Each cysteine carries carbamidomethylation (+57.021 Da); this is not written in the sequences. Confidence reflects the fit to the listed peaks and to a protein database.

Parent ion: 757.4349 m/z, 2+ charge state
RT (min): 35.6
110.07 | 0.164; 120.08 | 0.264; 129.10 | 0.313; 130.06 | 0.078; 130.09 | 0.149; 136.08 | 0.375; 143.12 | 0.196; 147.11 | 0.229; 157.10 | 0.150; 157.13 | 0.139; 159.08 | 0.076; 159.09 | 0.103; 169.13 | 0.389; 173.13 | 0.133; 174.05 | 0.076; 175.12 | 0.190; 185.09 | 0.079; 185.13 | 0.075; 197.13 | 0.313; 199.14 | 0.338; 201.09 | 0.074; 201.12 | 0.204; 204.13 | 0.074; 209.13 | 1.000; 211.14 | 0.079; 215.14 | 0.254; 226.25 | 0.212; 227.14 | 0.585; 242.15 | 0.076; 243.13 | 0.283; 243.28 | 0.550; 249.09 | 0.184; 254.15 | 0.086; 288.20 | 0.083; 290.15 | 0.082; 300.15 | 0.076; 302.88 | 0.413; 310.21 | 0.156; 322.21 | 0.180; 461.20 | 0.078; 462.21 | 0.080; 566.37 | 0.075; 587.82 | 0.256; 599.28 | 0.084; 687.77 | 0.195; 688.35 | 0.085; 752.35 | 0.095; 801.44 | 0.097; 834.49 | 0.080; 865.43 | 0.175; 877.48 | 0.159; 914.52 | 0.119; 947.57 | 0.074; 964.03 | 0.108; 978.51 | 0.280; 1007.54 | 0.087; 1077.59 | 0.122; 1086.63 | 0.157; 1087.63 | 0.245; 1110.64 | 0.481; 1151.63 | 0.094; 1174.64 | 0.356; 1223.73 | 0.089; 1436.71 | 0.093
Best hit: [Delta:H(2)C(2)]-ISLPVILM[Oxidation]DETLK
Probability: 75%
Observed mass: 1512.855 Da
Peaks accounted for:
110.07 | 0.164 ?; 120.08 | 0.264 ?; 129.10 | 0.313 y1-H2O; 130.06 | 0.078 ?; 130.09 | 0.149 y1-NH3; 136.08 | 0.375 ?; 143.12 | 0.196 ?; 147.11 | 0.229 y1; 157.10 | 0.150 ?; 157.13 | 0.139 ?; 159.08 | 0.076 ?; 159.09 | 0.103 ?; 169.13 | 0.389 ?; 173.13 | 0.133 ?; 174.05 | 0.076 ?; 175.12 | 0.190 ?; 185.09 | 0.079 ?; 185.13 | 0.075 ?; 197.13 | 0.313 ?; 199.14 | 0.338 a2; 201.09 | 0.074 ?; 201.12 | 0.204 ?; 204.13 | 0.074 ?; 209.13 | 1.000 b2-H2O; 211.14 | 0.079 ?; 215.14 | 0.254 ?; 226.25 | 0.212 ?; 227.14 | 0.585 b2; 242.15 | 0.076 ?; 243.13 | 0.283 ?; 243.28 | 0.550 ?; 249.09 | 0.184 ?; 254.15 | 0.086 ?; 288.20 | 0.083 ?; 290.15 | 0.082 ?; 300.15 | 0.076 ?; 302.88 | 0.413 ?; 310.21 | 0.156 LPV internal; 322.21 | 0.180 b3-H2O; 461.20 | 0.078 ?; 462.21 | 0.080 ?; 566.37 | 0.075 ?; 587.82 | 0.256 y10++; 599.28 | 0.084 ?; 687.77 | 0.195 ?; 688.35 | 0.085 y6-CH4SO; 752.35 | 0.095 y6; 801.44 | 0.097 y7-CH4SO; 834.49 | 0.080 ?; 865.43 | 0.175 y7; 877.48 | 0.159 ?; 914.52 | 0.119 y8-CH4SO; 947.57 | 0.074 ?; 964.03 | 0.108 ?; 978.51 | 0.280 y8; 1007.54 | 0.087 ?; 1077.59 | 0.122 y9; 1086.63 | 0.157 ?; 1087.63 | 0.245 ?; 1110.64 | 0.481 y10-CH4SO; 1151.63 | 0.094 ?; 1174.64 | 0.356 y10; 1223.73 | 0.089 y11-CH4SO; 1436.71 | 0.093 ?

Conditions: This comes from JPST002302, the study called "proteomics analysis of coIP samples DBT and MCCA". The sample material stems from Mus musculus. Experimental condition: genotype: wild type; treatment: anti-MCCA antibody pull-down. Digested with trypsin. Note that the data were acquired on Q Exactive with HCD fragmentation.